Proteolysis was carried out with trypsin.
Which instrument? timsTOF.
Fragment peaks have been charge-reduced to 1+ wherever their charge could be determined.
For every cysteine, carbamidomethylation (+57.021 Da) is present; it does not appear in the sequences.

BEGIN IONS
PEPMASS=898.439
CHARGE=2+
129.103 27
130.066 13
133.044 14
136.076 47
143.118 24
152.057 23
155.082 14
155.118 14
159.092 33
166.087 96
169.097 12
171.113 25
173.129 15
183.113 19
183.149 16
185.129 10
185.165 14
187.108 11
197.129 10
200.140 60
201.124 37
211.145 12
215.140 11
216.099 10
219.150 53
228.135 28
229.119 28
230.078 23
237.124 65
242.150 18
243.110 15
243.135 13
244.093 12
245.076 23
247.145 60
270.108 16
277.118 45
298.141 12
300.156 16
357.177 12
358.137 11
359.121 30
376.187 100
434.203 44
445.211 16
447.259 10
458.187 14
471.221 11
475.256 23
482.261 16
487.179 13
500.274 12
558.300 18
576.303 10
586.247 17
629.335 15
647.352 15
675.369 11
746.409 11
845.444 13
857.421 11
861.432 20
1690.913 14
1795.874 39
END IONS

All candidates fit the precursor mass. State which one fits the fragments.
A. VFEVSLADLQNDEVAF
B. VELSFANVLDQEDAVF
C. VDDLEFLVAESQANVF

VFEVSLADLQNDEVAF, option A.

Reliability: 0.99
Marked peaks:
166.087  y1
219.150  a2
237.124  y2
247.145  b2
300.156  int(LAD)
357.177  int(DLQ)
358.137  int(QND)
359.121  int(NDE)
376.187  b3
447.259  a4
458.187  int(NDEV)
471.221  int(DLQN)
475.256  b4
487.179  int(QNDE)
675.369  b6
746.409  b7
861.432  b8
1795.874  precursor